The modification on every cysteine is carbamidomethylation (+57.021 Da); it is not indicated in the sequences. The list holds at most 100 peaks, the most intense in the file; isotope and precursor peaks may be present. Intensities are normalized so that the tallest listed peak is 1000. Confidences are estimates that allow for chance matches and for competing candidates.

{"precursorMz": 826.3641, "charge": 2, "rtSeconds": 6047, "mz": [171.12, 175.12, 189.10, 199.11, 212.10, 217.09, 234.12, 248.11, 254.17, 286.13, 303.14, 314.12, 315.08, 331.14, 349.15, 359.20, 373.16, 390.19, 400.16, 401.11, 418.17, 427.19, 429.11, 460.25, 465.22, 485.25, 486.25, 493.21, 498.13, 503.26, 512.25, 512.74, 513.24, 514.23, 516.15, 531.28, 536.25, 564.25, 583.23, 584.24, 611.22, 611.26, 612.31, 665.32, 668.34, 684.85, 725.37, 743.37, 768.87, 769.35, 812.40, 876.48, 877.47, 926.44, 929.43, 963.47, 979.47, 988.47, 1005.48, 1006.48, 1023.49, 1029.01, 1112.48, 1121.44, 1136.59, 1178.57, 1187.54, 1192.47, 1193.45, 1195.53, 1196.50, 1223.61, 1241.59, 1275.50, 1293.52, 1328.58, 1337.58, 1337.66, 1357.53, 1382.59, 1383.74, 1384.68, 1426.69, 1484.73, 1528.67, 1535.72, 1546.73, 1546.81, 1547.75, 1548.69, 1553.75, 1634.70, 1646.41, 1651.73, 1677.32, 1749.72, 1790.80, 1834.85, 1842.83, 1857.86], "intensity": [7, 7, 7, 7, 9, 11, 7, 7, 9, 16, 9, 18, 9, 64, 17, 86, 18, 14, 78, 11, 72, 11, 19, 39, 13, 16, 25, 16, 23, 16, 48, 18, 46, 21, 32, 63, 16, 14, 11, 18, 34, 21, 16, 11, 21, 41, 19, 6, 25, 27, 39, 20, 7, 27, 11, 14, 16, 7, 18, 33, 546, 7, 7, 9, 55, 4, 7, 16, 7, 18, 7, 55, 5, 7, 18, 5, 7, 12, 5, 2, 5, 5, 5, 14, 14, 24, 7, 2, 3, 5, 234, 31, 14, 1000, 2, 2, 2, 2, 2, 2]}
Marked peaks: 175.12: y1 +R, 359.20: y3 +PS, 460.25: y4 +T, 531.28: y5 +A, 668.34: y6 +H, 725.37: y7 +G, 812.40: y8 +S, 926.44: y9 +N, 1023.49: y10 +P, 512.25: y10^2, 1136.59: y11 +L, 1223.61: y12 +S, 612.31: y12^2, 1337.66: y13 +N, 1484.73: y14 +F, 429.11: b3 +S(+79.97)FN, 516.15: b4 +S, 1121.44: b10, 1192.47: b11 +A, 1293.52: b12 +T, 1005.48: y10-18, 1006.48: y10-17, 217.09: b2-98, 331.14: b3-98, 418.17: b4-98, 498.13: b4-18, 611.22: b5-18, 1195.53: b12-98, 1275.50: b12-18, 1651.73: p, 199.11: internal-TP, 212.10: internal-PN, 349.15: internal-FNS, 564.25: internal-PNSGHA
Proposed sequence: S(+79.97)FNSLPNSGHATPSR
How sure: 99%
PTMs: phosphorylation on S1
Chemical formula: C66H103N22O26P
Theoretical neutral mass: 1650.7151 Da
Matched intensity: 70%
Bonds covered: 13 of 14
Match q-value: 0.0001
Order taken from the database: P13-S14

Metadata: The sample: organism: Physcomitrella patens. Proteolytic enzyme: trypsin. Mass spectrometer used: TripleTOF 5600.